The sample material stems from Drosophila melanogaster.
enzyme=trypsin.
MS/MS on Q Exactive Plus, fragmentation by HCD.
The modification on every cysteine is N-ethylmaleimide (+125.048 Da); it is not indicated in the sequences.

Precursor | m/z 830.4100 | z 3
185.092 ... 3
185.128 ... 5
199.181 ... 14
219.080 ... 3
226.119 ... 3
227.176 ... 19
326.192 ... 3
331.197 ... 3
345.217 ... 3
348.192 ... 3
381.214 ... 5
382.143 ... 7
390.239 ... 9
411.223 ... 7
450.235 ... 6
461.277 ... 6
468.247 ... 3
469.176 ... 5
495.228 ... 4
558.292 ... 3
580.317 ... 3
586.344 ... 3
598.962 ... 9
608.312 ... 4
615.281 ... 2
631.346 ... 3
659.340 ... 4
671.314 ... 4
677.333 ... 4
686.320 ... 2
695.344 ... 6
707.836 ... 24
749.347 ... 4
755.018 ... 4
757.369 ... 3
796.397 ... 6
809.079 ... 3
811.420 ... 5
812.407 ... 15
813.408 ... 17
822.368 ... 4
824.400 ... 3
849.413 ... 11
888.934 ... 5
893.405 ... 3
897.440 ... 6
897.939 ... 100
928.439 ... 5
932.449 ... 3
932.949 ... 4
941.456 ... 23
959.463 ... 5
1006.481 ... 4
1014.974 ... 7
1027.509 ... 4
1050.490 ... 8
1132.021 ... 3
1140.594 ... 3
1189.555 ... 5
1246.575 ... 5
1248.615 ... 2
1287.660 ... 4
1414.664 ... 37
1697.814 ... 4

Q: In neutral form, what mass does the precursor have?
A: 2488.208 Da, where the mass equals 3 times (m/z − 1.00728).

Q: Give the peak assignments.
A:
185.13: y1+ +R[+10.0083]
411.22: y3+ +PE
558.29: y4+ +F
659.34: y5+ +T
796.40: y6+ +H
959.46: y7+ +Y
1189.56: y9+ +TE
1414.66: y11+ +PQ
707.84: y11++
757.37: y12++ +V
1697.81: y14+ +PS
849.41: y14++
897.94: y15++ +P
941.46: y16++ +S
1014.97: y17++ +M[+15.9949]
1050.49: y18++ +A
1132.02: y19++ +Y
755.02: y19+++
227.18: b2+ +LL
390.24: b3+ +Y
461.28: b4+ +A
608.31: b5+ +M[+15.9949]
695.34: b6+ +S
888.93: y15-H2O++
932.45: y16-H2O++
932.95: y16-NH3++
631.35: b6-CH4SO+
677.33: b6-H2O+
199.18: a2+
580.32: a5+
809.08: p-CH4SO+++
824.40: p-H2O+++
185.09: internal-SP
219.08: internal-AM[+15.9949]
226.12: internal-PQ
348.19: internal-LYA
381.21: internal-PPSV
382.14: internal-YAM[+15.9949]
469.18: internal-YAM[+15.9949]S
495.23: internal-LYAM[+15.9949]

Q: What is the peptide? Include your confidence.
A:
- LLYAM[+15.9949]SPPSVPQTEYHTFPER[+10.0083] 99%